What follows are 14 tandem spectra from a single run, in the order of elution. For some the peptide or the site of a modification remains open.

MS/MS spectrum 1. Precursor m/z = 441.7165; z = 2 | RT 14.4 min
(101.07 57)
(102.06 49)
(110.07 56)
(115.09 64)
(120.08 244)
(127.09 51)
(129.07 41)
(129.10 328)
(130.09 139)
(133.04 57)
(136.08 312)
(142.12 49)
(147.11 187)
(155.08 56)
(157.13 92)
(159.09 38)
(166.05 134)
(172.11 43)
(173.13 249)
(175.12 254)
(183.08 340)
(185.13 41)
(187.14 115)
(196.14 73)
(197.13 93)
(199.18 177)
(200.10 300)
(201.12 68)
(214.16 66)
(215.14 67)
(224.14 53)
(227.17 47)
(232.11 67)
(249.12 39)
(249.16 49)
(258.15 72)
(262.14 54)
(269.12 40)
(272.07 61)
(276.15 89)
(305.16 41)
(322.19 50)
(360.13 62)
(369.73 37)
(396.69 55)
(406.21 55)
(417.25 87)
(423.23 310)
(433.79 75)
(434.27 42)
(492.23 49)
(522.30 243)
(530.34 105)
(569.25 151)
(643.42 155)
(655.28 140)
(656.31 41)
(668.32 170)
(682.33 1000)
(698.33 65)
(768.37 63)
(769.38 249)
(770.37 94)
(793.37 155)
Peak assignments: nothing assigned
Interpretation: no reliable match

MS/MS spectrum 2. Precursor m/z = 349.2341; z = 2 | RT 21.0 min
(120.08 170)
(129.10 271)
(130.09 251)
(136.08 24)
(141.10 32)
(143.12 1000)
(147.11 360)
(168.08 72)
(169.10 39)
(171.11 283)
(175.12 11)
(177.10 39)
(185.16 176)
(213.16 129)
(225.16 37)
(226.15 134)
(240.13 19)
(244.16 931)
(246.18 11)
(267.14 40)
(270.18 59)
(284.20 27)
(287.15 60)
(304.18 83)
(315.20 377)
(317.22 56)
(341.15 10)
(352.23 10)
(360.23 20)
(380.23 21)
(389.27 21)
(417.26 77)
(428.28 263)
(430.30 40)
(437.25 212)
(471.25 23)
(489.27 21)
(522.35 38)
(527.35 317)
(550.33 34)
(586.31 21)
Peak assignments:
| m/z | ion |
|---|---|
| 147.11 | y1 +K |
| 244.16 | y2 +P |
| 315.20 | y3 +A |
| 428.28 | y4 +I |
| 527.35 | y5 +V |
| 171.11 | b2 +GL |
| 270.18 | b3 +V |
| 129.10 | y1-18 |
| 130.09 | y1-17 |
| 226.15 | y2-18 |
| 143.12 | a2 |
| 141.10 | int(AP-28) |
| 169.10 | int(AP) |
| 185.16 | int(LV-28) |
| 213.16 | int(LV) |
| 284.20 | int(VIA) |
Interpretation: GLVIAPK
Match probability: 75%

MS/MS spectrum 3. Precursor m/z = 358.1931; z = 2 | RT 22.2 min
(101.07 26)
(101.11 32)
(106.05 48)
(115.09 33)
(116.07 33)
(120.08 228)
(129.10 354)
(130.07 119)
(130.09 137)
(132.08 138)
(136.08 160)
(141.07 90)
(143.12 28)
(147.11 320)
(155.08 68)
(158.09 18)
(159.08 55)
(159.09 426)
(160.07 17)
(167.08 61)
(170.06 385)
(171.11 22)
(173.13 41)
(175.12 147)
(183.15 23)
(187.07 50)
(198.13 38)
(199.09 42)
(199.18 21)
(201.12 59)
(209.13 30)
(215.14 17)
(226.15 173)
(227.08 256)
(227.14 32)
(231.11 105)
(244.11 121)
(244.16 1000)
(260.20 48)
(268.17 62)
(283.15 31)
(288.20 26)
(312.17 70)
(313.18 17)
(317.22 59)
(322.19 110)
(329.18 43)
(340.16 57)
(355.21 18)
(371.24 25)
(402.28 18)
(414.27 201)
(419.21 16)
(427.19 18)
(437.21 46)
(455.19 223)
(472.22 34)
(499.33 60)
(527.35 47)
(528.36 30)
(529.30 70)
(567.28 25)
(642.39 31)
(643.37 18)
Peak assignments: nothing assigned
Interpretation: no reliable match

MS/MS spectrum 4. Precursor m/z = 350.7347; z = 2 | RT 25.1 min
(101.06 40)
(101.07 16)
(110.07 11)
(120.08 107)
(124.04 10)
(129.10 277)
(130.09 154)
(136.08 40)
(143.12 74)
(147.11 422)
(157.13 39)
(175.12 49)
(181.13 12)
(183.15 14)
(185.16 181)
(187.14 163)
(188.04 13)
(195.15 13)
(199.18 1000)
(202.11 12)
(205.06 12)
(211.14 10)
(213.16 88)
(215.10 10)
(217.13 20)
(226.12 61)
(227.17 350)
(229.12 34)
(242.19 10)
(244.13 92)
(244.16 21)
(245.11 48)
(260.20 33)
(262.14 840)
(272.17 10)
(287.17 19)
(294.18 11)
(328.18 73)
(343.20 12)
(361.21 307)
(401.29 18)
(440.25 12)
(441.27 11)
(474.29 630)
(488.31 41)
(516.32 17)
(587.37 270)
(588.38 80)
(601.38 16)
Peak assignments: nothing assigned
Interpretation: unassigned

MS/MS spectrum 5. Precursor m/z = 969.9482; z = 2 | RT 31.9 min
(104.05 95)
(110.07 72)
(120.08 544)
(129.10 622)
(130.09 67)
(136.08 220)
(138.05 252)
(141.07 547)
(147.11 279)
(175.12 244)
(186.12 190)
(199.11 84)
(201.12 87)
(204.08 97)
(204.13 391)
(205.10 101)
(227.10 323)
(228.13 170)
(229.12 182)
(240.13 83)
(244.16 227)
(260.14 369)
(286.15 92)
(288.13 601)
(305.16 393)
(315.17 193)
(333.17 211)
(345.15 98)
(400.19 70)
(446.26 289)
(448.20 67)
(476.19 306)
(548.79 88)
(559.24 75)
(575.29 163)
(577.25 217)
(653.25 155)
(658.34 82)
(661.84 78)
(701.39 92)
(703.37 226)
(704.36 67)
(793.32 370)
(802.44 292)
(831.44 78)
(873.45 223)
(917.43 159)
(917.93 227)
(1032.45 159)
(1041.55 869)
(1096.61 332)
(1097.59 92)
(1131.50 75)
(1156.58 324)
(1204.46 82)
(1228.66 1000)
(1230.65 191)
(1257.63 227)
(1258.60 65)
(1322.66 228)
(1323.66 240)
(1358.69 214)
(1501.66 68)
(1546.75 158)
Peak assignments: nothing assigned
Interpretation: not identified

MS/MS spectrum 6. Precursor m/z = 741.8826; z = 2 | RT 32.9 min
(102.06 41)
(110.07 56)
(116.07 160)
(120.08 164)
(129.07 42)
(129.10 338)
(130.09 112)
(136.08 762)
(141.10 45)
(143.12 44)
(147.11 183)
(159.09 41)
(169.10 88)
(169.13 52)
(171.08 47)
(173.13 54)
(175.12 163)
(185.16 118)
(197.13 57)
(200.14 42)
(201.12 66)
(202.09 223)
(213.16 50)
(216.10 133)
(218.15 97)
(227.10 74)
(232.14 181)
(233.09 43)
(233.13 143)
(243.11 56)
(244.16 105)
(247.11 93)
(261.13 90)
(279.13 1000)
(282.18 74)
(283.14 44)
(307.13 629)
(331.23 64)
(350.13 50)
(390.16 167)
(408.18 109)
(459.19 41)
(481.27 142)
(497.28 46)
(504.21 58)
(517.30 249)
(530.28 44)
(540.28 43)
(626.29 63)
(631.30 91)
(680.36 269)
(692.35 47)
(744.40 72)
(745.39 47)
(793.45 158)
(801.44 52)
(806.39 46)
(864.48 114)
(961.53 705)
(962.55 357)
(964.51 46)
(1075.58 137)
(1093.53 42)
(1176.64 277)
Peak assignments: nothing assigned
Interpretation: not identified

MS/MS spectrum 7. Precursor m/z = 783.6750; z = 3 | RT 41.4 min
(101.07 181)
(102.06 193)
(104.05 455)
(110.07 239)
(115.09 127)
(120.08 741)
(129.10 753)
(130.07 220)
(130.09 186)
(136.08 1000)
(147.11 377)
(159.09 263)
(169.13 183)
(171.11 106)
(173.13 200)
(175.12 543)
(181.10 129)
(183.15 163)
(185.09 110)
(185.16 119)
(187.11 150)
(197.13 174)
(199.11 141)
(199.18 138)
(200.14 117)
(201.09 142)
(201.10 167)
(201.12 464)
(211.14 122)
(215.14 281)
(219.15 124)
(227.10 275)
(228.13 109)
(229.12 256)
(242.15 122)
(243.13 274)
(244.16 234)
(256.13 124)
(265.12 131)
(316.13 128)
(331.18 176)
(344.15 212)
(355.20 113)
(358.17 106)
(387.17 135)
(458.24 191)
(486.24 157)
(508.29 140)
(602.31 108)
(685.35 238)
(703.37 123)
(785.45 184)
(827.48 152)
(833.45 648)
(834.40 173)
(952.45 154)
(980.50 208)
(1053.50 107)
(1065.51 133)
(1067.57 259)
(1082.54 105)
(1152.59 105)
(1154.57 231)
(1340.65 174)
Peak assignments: nothing assigned
Interpretation: unknown

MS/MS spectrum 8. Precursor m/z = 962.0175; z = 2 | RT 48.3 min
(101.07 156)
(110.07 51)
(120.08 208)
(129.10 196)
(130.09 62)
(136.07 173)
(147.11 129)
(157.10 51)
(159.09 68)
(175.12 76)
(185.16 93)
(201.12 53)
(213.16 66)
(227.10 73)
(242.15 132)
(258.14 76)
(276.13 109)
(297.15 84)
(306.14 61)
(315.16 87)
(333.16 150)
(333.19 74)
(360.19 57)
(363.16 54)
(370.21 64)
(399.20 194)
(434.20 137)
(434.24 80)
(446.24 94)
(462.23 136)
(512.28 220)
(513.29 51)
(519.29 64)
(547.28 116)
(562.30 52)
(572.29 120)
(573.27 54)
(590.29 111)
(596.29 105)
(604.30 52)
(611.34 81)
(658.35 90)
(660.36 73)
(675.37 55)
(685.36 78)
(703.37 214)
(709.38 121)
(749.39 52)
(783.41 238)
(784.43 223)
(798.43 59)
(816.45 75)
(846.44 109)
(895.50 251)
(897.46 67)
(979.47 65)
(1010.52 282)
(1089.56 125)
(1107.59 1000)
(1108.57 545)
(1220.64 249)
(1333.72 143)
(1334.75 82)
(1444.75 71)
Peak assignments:
| m/z | ion |
|---|---|
| 175.12 | y1 +R |
| 703.37 | y6 |
| 816.45 | y7 +L |
| 590.29 | b5 |
| 1220.64 | b10 |
| 1333.72 | b11 +L |
| 685.36 | y6-18 |
| 798.43 | y7-18 |
| 1444.75 | y12-17 |
| 572.29 | b5-18 |
| 573.27 | b5-17 |
| 1089.56 | b9-18 |
| 658.35 | b11-18^2 |
| 562.30 | a5 |
| 101.07 | imm(Q) |
| 120.08 | imm(F) |
Interpretation: KAM(+15.99)DKQLEFLLGQTER
Match probability: 50%
Lower-ranked matches: RHRDGLLMQIEEALNK - 10%

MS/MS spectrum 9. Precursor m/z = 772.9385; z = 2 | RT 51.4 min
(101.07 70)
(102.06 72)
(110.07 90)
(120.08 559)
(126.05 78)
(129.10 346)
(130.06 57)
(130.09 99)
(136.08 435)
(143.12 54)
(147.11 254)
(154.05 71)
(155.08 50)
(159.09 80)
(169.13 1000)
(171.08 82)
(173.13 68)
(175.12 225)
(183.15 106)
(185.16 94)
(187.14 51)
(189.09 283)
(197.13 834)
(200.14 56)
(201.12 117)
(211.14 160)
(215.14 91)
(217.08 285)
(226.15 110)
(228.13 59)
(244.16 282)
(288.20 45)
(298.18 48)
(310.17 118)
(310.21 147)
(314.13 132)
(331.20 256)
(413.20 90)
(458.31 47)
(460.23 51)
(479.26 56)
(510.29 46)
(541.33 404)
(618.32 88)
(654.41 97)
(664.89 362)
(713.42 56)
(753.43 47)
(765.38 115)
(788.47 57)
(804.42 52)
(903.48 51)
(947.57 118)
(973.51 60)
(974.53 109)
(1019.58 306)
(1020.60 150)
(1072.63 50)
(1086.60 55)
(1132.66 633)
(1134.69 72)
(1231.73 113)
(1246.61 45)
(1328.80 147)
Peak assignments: nothing assigned
Interpretation: none found

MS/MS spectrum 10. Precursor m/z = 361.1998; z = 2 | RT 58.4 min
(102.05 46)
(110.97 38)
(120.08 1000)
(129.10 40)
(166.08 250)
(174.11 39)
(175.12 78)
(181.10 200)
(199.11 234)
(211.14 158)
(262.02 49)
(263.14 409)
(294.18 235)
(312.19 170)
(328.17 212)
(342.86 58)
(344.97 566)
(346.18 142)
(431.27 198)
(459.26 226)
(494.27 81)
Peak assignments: nothing assigned
Interpretation: no reliable match

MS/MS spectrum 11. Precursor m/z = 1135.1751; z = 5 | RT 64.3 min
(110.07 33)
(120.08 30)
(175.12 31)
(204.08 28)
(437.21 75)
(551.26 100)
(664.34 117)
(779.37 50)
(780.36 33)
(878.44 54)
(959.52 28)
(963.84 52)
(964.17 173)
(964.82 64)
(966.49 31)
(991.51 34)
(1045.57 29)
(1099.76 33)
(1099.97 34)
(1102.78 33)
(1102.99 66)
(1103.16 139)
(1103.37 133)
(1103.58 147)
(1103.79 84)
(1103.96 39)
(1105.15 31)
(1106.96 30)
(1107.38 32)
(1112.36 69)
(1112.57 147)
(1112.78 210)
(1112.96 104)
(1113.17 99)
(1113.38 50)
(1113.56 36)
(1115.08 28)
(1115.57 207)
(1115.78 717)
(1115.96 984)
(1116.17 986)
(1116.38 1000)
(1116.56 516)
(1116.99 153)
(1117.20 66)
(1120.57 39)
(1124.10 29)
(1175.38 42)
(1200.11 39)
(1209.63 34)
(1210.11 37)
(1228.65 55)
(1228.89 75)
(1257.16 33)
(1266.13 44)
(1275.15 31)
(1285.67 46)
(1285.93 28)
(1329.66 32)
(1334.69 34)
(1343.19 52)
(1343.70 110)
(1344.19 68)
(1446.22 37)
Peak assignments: nothing assigned
Interpretation: unidentified

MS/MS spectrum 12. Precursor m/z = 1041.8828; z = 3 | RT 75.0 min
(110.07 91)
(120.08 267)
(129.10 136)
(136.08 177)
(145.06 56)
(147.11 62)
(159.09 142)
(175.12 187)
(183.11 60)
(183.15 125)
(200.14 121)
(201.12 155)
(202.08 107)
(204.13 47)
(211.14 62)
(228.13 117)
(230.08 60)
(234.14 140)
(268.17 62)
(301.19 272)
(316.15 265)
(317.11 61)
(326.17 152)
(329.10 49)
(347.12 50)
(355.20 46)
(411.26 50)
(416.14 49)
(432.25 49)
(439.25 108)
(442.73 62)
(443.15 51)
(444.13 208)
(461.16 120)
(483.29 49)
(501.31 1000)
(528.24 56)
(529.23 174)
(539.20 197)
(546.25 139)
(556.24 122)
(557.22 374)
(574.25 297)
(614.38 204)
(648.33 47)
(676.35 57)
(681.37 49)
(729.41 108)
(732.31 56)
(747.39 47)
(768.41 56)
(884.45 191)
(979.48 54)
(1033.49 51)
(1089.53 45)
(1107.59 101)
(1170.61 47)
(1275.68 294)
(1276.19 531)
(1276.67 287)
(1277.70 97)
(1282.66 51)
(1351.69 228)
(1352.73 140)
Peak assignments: nothing assigned
Interpretation: no peptide assigned

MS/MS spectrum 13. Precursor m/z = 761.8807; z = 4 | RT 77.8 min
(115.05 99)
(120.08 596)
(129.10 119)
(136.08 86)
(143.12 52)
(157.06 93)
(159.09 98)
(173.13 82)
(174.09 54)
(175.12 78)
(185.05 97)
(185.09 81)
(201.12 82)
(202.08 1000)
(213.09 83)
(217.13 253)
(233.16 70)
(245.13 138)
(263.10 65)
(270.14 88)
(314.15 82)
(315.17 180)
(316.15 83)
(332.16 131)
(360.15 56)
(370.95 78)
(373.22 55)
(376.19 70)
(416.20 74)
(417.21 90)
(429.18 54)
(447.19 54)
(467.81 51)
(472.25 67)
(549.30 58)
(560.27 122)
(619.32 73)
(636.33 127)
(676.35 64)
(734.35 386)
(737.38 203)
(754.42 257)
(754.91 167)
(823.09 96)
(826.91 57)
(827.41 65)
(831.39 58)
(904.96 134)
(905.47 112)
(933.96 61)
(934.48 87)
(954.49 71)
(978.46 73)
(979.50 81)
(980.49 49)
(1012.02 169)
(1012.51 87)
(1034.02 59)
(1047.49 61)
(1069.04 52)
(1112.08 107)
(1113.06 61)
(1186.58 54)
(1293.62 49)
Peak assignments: nothing assigned
Interpretation: unidentified

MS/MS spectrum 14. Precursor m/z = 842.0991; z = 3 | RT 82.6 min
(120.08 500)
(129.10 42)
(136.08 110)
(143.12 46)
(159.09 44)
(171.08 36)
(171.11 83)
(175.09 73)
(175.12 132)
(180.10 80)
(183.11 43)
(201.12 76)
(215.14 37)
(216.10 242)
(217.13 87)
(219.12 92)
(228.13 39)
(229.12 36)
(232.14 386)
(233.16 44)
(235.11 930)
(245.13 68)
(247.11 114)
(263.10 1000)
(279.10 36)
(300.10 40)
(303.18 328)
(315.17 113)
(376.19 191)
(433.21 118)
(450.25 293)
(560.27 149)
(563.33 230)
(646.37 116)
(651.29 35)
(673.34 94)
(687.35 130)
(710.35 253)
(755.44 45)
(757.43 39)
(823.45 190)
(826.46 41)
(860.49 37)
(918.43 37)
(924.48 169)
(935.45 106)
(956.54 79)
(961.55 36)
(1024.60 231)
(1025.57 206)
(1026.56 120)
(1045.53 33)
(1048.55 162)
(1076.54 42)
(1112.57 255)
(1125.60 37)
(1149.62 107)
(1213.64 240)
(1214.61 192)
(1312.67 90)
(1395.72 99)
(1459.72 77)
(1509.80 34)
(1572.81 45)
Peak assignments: nothing assigned
Interpretation: not identified

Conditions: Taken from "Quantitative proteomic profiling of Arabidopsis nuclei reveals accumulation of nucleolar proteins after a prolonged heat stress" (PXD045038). The sample was taken from Arabidopsis thaliana. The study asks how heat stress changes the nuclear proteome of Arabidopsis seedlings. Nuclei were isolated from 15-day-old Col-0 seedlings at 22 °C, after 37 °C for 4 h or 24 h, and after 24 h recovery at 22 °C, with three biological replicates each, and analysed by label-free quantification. Digestion enzyme: trypsin. Spectra from Q Exactive Plus.